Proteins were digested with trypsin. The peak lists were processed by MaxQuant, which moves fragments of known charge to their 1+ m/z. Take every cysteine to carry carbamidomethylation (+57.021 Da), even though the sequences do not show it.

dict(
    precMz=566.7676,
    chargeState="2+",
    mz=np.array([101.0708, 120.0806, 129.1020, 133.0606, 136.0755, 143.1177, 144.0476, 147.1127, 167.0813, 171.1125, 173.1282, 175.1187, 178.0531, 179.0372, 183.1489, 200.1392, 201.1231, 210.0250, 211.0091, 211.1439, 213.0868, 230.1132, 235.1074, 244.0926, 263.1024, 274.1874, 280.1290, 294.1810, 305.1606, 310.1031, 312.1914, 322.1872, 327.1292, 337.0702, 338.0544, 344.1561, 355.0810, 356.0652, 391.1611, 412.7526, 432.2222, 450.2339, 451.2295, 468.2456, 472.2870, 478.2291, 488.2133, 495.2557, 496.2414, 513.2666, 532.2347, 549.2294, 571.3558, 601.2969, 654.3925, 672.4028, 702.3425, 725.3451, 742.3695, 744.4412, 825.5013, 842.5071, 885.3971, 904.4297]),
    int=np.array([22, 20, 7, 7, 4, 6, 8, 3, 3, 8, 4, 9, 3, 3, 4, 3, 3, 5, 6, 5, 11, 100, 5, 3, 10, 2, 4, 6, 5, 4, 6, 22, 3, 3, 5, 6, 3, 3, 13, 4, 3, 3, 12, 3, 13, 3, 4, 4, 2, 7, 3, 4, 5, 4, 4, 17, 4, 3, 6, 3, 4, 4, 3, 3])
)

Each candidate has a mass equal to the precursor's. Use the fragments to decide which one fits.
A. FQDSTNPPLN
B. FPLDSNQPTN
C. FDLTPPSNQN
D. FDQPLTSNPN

Which one? D, FDQPLTSNPN. b and y ions matched: 3 for A, 1 for B, 2 for C and 10 for D.

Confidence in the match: confident
Fragment assignments:
- 230.11: y2
- 101.07: immonium Q
- 120.08: immonium F
- 391.16: b3
- 213.09: y2-17
- 263.10: b2
- 513.27: PLTSN internal
- 133.06: y1
- 742.37: y7
- 312.19: PLT internal
- 294.18: PLT-18 internal
- 344.16: y3
- 235.11: a2
- 211.14: PL internal
- 488.21: b4
- 702.34: b6
- 601.30: b5
- 183.15: PL-28 internal
- 244.09: DQ internal
- 327.13: y3-17
- 532.23: y5
- 725.35: y7-17